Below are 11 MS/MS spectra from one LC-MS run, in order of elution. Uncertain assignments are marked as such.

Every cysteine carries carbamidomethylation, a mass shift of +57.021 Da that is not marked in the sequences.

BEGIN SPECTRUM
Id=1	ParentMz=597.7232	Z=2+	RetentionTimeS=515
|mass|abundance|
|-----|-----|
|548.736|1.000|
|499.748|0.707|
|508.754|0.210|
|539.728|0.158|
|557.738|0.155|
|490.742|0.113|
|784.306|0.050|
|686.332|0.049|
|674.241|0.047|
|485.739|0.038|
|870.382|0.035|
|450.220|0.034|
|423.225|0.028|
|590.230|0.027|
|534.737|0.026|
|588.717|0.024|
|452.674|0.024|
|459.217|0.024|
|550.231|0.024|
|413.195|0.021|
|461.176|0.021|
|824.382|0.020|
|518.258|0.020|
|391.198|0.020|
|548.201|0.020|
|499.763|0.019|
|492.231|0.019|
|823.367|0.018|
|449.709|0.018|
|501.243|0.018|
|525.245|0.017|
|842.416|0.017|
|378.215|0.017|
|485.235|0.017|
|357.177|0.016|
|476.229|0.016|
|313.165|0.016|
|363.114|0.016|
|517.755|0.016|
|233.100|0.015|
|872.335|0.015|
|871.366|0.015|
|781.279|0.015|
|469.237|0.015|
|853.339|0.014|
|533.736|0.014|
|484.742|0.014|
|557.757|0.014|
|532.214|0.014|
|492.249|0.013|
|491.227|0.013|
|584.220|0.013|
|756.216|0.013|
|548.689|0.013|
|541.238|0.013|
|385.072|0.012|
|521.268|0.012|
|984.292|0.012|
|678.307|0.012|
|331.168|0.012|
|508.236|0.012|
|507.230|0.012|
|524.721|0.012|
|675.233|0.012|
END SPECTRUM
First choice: RSS(+79.97)HGS(+79.97)FTR
Posterior probability: 75%
Other contenders: RS(+79.97)SHGS(+79.97)FTR [10%]; RSS(+79.97)HGSFT(+79.97)R [10%]
From protein: Rho guanine nucleotide exchange factor 17 (ARHGEF17, Q96PE2) | Location: 1715-1723 | Observed mass: 1193.432 Da
What each peak is for the first candidate: b3-H3PO4 at 313.165, b4-H3PO4 at 450.220, y4-H3PO4 at 492.249, b4 at 548.201, parent-H3PO4++ at 548.736, parent-H2O++ at 588.717, y4 at 590.230, b6-H3PO4 at 674.241, y6-H3PO4 at 686.332, y6 at 784.306, y7-H3PO4 at 853.339

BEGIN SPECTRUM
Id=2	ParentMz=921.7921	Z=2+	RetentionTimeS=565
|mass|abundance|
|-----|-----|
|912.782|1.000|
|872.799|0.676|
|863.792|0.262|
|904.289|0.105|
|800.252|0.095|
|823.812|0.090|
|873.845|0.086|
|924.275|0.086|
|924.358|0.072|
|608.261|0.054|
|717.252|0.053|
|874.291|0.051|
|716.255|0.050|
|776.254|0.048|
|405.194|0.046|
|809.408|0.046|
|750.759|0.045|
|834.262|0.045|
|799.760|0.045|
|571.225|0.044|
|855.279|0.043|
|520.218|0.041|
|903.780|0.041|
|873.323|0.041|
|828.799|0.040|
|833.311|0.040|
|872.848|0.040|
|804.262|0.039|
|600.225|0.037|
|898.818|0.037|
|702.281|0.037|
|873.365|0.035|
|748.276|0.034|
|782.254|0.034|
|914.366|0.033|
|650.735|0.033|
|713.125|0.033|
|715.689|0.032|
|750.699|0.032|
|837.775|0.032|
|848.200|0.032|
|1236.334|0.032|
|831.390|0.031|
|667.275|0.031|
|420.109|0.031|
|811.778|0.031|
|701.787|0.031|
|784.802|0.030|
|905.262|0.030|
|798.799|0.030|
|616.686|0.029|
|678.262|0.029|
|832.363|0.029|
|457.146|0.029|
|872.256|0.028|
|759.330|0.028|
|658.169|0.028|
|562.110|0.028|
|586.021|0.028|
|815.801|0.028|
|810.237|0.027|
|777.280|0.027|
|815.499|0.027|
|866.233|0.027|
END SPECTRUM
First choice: EDS(+79.97)PERCS(+79.97)DSDEEK
Posterior probability: 70%
Other contenders: EDS(+79.97)PERCSDS(+79.97)DEEK [15%]
From protein: Clathrin interactor 1 (CLINT1, Q14677) | Location: 225-238 | Observed mass: 1841.570 Da
What each peak is for the first candidate: y3 at 405.194, y4 at 520.218, y11-H3PO4++ at 667.275, y11++ at 716.255, y12-H3PO4++ at 750.759, b6-H2O at 776.254, y12++ at 799.760, y7-NH3 at 872.256, parent-H3PO4++ at 872.799, parent-H2O++ at 912.782, b9 at 1236.334

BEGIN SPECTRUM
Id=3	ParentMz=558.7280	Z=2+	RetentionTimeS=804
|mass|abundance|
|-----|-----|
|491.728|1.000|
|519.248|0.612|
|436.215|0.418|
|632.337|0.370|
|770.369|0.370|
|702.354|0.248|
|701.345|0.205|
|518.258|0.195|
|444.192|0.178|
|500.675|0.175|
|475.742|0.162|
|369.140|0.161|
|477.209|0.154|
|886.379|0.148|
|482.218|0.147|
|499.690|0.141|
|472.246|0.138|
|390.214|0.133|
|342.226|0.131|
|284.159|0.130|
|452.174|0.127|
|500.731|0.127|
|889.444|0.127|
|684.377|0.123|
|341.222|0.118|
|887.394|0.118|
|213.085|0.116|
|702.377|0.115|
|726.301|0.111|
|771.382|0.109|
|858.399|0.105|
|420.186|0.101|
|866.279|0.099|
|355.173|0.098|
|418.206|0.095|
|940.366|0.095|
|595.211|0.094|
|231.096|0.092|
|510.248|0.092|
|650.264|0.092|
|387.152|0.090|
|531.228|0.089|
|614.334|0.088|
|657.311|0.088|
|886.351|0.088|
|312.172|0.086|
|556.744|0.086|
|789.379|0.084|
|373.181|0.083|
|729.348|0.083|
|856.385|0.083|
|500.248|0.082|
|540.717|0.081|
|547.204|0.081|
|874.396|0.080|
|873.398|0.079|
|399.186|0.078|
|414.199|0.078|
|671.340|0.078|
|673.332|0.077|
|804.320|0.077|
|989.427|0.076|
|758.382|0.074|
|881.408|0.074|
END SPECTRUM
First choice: ETS(+79.97)SLESQR
Posterior probability: 60%
Other contenders: ETSS(+79.97)LESQR [35%]
From protein: Probable ribonuclease ZC3H12C (ZC3H12C, Q9C0D7) | Location: 221-229 | Observed mass: 1115.441 Da
What each peak is for the first candidate: b2-H2O at 213.085, b2 at 231.096, y3-NH3 at 373.181, b4-H3PO4 at 387.152, y3 at 390.214, y4 at 519.248, y5-H2O at 614.334, y5 at 632.337, y6-H2O at 701.345, y6-NH3 at 702.354, y7 at 886.379, y8-H3PO4 at 889.444

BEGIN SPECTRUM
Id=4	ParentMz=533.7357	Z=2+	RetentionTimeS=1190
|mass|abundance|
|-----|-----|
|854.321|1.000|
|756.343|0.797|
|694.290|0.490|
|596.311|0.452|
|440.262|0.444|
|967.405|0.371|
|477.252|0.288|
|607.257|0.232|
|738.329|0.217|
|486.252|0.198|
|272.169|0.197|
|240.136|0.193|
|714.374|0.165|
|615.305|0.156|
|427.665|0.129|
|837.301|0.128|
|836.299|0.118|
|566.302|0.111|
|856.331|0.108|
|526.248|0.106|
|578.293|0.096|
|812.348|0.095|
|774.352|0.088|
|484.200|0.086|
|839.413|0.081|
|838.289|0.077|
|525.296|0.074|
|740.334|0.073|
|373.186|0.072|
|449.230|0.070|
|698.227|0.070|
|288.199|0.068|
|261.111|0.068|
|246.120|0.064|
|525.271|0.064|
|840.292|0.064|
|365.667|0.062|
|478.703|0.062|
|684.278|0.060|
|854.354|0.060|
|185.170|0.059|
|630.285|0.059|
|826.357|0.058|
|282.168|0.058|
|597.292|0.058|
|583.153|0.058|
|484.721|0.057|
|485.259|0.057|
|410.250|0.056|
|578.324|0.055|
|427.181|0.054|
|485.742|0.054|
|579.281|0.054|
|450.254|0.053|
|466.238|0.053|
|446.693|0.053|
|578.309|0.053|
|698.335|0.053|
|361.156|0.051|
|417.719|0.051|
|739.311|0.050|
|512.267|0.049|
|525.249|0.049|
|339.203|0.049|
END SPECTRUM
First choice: VLCSS(+79.97)PAPR
Posterior probability: 99%
PTMs: phosphorylation on S5 | Molecular formula: C41H72N13O16PS | Explained intensity: 53% | From protein: Palmitoyltransferase ZDHHC5 (ZDHHC5, Q9C0B5) | Location: 243-251 | Observed mass: 1065.457 Da | Order not shown by the fragments: P6-A7, P8-R9
What each peak is: y2 at 272.169, int. LCS at 361.156, b3 at 373.186, y7++ at 427.665, y4 at 440.262, y8++ at 484.200, y6-H3PO4 at 596.311, y5 at 607.257, y6 at 694.290, y7-H3PO4 at 756.343, y7-H2O at 836.299, y7-NH3 at 837.301, y7 at 854.321, y8 at 967.405

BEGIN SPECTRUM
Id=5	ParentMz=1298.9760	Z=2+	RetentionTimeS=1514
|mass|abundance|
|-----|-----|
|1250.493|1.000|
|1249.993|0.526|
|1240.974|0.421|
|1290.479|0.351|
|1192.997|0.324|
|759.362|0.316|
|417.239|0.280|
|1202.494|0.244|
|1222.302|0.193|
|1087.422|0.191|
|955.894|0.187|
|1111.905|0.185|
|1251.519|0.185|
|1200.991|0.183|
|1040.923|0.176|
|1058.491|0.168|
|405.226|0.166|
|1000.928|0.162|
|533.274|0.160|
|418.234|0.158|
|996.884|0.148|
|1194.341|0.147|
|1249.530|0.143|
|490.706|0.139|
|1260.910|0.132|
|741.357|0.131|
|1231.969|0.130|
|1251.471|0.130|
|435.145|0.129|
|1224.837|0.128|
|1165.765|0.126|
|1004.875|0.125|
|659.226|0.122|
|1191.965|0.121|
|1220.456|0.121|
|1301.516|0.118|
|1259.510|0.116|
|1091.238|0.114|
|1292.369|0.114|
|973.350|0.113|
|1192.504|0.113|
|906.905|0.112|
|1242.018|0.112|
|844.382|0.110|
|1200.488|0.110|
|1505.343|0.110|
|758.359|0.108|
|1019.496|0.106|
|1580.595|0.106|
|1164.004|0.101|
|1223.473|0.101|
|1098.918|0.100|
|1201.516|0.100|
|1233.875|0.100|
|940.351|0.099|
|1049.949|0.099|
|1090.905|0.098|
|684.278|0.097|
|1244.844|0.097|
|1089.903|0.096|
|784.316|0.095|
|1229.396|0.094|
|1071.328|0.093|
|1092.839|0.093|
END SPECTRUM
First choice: SESDGNPTTEDES(+79.97)SRS(+79.97)PEDLER
Posterior probability: 15%
Other contenders: SESDGNPTTEDESS(+79.97)RS(+79.97)PEDLER [10%]; S(+79.97)ESDGNPTTEDESSRS(+79.97)PEDLER [5%]; SESDGNPTT(+79.97)EDESSRS(+79.97)PEDLER [5%]
Observed mass: 2595.937 Da
What each peak is for the first candidate: y3 at 417.239, y6 at 758.359, y18-H3PO4++ at 1040.923, y18++ at 1089.903, parent-H3PO4++ at 1249.993, parent-H3PO4++ isotope at 1250.493, parent-NH3++ at 1290.479

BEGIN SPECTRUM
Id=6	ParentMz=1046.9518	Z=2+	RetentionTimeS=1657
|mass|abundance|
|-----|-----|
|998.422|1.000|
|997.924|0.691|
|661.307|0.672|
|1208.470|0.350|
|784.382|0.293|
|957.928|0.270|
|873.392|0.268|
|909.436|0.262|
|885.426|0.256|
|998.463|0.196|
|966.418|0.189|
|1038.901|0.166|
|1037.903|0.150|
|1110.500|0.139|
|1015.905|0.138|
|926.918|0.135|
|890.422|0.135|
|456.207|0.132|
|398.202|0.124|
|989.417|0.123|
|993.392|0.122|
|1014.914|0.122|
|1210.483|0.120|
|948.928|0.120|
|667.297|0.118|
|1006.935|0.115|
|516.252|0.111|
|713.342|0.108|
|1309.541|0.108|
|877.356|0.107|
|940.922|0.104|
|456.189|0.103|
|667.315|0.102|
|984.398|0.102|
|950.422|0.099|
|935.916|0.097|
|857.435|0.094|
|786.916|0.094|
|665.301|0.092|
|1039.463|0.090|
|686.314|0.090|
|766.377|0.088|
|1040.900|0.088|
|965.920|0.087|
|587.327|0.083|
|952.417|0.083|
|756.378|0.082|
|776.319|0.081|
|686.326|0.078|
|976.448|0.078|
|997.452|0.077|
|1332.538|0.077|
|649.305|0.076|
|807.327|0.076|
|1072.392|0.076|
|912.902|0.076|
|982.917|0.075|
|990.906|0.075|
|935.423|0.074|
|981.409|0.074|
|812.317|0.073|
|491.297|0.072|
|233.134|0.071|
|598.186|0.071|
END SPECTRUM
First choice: APTQESAVTPGT(+79.97)PDPTCAGR
Posterior probability: 90%
PTMs: phosphorylation on T12 | Molecular formula: C82H134N25O35PS | Explained intensity: 26% | From protein: Tumor necrosis factor receptor superfamily member 13B (TNFRSF13B, O14836) | Location: 239-258 | Observed mass: 2091.889 Da | Order not shown by the fragments: A1-Q4, E5-V8, P10-T12, P13-D14, P15-R20
What each peak is: b4 at 398.202, int. PTQE at 456.207, y6 at 661.307, b7-H2O at 667.297, b8-H2O at 766.377, b8 at 784.382, a9 at 857.435, y8 at 873.392, b9 at 885.426, y11-H3PO4 at 1110.500, y11 at 1208.470

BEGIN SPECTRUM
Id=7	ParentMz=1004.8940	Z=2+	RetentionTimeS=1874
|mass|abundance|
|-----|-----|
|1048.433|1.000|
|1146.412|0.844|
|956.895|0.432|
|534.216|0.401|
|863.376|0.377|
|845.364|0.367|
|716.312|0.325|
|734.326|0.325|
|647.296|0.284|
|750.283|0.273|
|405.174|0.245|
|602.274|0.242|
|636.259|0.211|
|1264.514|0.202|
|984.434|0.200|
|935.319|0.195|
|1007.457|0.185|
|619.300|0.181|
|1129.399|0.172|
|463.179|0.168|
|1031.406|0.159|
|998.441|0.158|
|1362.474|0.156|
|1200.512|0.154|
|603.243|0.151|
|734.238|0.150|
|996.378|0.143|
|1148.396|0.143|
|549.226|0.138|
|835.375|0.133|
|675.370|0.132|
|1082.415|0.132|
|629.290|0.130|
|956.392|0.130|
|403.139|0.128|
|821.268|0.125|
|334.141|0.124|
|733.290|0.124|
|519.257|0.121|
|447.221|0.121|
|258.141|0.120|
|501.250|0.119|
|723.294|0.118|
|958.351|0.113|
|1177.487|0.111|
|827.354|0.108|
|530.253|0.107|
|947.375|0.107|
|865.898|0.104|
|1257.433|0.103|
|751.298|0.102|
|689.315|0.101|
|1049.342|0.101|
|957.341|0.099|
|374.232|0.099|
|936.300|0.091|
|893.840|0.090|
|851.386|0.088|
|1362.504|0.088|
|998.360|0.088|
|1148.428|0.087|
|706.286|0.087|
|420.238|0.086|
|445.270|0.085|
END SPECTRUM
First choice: IAFDAESEPNNSSGS(+79.97)M(+15.99)EK
Posterior probability: 95%
PTMs: phosphorylation on S15 and oxidation on M16 | Molecular formula: C78H122N21O37PS | Explained intensity: 56% | From protein: Engulfment and cell motility protein 1 (ELMO1, Q92556) | Location: 330-347 | Observed mass: 2007.773 Da | Order not shown by the fragments: I1-D4, A5-E6, S13-K18
What each peak is: y2-H2O at 258.141, y3-H2O at 405.174, b4 at 447.221, int. FDAE at 463.179, y5-H3PO4 at 549.226, a6 at 619.300, b6-H2O at 629.290, y6-H3PO4 at 636.259, b6 at 647.296, b7-H2O at 716.312, y7-H3PO4 at 723.294, y6 at 734.238, b7 at 734.326, y7 at 821.268, a8 at 835.375, b8-H2O at 845.364, b8 at 863.376, y8 at 935.319, parent-NH3++ at 996.378, y10-H3PO4 at 1048.433, y9 at 1049.342, y10-NH3 at 1129.399, y10 at 1146.412, y11-H3PO4 at 1177.487, y11-H2O at 1257.433, y12-H3PO4 at 1264.514, y12 at 1362.474

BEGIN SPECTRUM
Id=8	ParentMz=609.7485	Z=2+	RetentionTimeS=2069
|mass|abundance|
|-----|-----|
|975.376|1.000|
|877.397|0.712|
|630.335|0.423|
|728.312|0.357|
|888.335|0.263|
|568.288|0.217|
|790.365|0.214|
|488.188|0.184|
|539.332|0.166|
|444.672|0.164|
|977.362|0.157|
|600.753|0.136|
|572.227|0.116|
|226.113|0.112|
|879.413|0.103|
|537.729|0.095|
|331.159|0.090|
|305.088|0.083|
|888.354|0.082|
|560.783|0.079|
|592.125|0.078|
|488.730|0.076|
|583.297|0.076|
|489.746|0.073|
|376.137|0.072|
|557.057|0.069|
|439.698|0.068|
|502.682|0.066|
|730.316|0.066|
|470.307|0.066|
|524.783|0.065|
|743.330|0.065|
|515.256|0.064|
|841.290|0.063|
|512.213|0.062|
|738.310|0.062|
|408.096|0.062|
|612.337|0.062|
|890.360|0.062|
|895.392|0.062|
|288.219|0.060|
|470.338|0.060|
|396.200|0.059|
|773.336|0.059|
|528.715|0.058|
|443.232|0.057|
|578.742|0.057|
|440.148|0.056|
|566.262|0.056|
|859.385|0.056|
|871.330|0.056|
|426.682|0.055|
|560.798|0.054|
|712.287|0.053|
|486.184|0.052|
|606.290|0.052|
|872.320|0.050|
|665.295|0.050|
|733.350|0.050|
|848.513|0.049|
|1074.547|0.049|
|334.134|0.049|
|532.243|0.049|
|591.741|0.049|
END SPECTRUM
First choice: GSVSCCS(+79.97)LLR
Posterior probability: 99%
PTMs: phosphorylation on S7 | Molecular formula: C44H80N15O19PS2 | Explained intensity: 56% | From protein: PAS domain-containing serine/threonine-protein kinase (PASK, Q96RG2) | Location: 103-112 | Observed mass: 1217.482 Da | Order not shown by the fragments: G1-S2, S7-R10
What each peak is: b4 at 331.159, int. SCC at 408.096, y6++ at 444.672, y4-H3PO4 at 470.307, y7++ at 488.188, y8-H3PO4++ at 488.730, y8-H2O++ at 528.715, y8++ at 537.729, y4 at 568.288, y9-H2O++ at 572.227, parent-H2O++ at 600.753, y5-H3PO4 at 630.335, y5 at 728.312, y6-H3PO4 at 790.365, y6-NH3 at 871.330, y7-H3PO4 at 877.397, y6 at 888.354, y7 at 975.376

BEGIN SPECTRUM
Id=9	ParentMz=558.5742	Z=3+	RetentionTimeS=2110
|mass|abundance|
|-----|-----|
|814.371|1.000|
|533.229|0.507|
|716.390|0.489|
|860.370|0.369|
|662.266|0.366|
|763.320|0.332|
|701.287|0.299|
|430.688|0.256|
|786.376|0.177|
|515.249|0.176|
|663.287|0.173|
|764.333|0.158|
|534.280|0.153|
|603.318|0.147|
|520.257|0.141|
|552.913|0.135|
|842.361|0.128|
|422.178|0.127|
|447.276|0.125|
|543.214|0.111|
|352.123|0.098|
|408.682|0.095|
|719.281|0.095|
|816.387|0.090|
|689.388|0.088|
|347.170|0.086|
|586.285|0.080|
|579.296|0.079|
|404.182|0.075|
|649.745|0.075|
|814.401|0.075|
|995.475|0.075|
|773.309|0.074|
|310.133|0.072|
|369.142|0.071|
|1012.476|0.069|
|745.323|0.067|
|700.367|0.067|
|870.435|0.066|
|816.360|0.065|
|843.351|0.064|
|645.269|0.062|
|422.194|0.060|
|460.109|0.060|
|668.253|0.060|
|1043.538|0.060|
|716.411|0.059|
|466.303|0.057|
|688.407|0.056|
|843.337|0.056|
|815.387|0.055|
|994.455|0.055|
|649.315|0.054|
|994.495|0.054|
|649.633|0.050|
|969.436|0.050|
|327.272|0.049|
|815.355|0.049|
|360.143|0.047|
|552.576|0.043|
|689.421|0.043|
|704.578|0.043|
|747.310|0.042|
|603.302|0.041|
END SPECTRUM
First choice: KLS(+79.97)YEIPTEEGGDR
Posterior probability: 85%
PTMs: phosphorylation on S3 | Molecular formula: C68H109N18O29P | Explained intensity: 59% | From protein: Tensin-2 (TNS2, Q63HR2) | Location: 843-856 | Observed mass: 1672.701 Da | Order not shown by the fragments: K1-E5, G12-R14
What each peak is: y3 at 347.170, y4 at 404.182, y8-NH3++ at 422.178, y8++ at 430.688, int. S(+79.97)YE at 460.109, y5 at 533.229, parent-H2O+++ at 552.576, parent-NH3+++ at 552.913, b5-H3PO4 at 603.318, y6 at 662.266, b5 at 701.287, b6-H3PO4 at 716.390, y7 at 763.320, a6 at 786.376, b6 at 814.371, y8-H2O at 842.361, y8-NH3 at 843.351, y8 at 860.370, b8-H2O at 994.455, b8 at 1012.476, b9-H3PO4 at 1043.538

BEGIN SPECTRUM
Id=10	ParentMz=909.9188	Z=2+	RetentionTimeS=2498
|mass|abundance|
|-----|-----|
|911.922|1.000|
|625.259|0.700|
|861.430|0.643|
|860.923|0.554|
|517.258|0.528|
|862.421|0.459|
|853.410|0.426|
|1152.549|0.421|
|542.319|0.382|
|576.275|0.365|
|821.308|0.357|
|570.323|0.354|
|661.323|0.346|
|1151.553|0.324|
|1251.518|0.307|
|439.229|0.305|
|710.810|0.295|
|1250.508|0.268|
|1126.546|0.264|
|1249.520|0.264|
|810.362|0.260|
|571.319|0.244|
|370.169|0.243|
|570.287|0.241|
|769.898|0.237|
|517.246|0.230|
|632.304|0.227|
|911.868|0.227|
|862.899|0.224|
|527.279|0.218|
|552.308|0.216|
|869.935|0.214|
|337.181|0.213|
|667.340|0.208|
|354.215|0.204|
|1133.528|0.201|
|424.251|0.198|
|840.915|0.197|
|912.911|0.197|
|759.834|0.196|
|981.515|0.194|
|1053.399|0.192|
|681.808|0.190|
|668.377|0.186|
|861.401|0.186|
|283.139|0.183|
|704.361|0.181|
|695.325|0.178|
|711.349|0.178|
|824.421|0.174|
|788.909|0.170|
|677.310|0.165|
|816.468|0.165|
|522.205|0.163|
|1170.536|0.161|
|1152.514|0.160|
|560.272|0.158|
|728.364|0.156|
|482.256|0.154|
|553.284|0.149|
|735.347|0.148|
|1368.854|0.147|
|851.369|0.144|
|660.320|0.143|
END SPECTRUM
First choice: AQTVGLPVTMHS(+79.97)PNMR
Posterior probability: 90%
PTMs: phosphorylation on S12 | Molecular formula: C73H124N23O25PS2 | Explained intensity: 38% | From protein: Serine/threonine-protein kinase SIK2 (SIK2, Q9H0K1) | Location: 368-383 | Observed mass: 1817.823 Da | Order not shown by the fragments: A1-Q2, T3-G5, P7-V8, T9-M10, H11-S12, P13-R16
What each peak is: b3-H2O at 283.139, b5-H2O at 439.229, y4 at 517.258, b6-H2O at 552.308, b6 at 570.323, y10-H3PO4++ at 576.275, y10++ at 625.259, y12-H3PO4++ at 661.323, y11++ at 681.808, y14++ at 810.362, y6 at 821.308, parent-H3PO4++ at 860.923, parent-H3PO4++ isotope at 861.430, b10-NH3 at 981.515, y8 at 1053.399, y10-H3PO4 at 1151.553, y10-H3PO4 isotope at 1152.549, y10 at 1249.520

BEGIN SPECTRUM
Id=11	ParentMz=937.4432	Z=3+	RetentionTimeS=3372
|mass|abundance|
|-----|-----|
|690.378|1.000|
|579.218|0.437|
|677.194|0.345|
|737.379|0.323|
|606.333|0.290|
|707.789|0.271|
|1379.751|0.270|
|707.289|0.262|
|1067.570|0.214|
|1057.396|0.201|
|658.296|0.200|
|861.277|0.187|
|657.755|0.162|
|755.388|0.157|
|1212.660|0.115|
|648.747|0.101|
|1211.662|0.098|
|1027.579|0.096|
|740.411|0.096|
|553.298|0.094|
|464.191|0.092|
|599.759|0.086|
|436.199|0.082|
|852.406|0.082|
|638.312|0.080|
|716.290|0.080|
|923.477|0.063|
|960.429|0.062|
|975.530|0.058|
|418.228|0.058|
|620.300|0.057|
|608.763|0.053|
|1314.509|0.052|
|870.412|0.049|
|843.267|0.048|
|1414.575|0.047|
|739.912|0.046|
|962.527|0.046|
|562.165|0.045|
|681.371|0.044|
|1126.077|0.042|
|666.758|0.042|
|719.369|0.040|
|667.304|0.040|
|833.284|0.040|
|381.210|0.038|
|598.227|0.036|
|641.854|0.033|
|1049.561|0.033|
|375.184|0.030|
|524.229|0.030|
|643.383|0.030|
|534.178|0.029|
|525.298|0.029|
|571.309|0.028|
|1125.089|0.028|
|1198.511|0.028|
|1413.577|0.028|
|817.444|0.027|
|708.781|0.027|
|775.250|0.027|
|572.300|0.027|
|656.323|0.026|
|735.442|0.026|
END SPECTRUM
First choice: (-17.03)-QPS(+79.97)WDPSPVSSTVPAPSPLSAAAVSPSK
Posterior probability: 90%
PTMs: cyclisation to pyroglutamate on the N-terminus and phosphorylation on S3 | Molecular formula: C122H189N30O44P | Explained intensity: 58% | From protein: Reticulon-4 (RTN4, Q9NQC3) | Location: 105-132 | Observed mass: 2809.308 Da | Order not shown by the fragments: Q1-W4, P6-S7, P8-V9, S10-T12, P16-S17, P18-L19, S20-V24, S25-K28
What each peak is: int. VSST at 375.184, int. PSPV at 381.210, y4 at 418.228, b4-H3PO4 at 464.191, int. PSPLSA at 553.298, b4 at 562.165, y6-NH3 at 571.309, b5-H3PO4 at 579.218, y13++ at 606.333, y14++ at 641.854, b5 at 677.194, y15-H2O++ at 681.371, y15++ at 690.378, y16++ at 739.912, y9 at 817.444, a7 at 833.284, b7-H2O at 843.267, b7 at 861.277, y21++ at 975.530, y11 at 1027.579, b9 at 1057.396, y23++ at 1067.570, y24++ at 1125.089, y13 at 1211.662, y13 isotope at 1212.660, b12-H2O at 1314.509, y15 at 1379.751, b13-H2O at 1413.577

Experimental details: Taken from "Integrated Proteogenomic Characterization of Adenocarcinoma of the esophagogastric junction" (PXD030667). The sample analysed here came from Homo sapiens. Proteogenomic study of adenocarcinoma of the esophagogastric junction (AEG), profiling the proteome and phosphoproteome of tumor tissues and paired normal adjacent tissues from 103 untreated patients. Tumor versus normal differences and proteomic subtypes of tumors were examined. Digestion of the proteins employed trypsin. MS instrument: autoflex.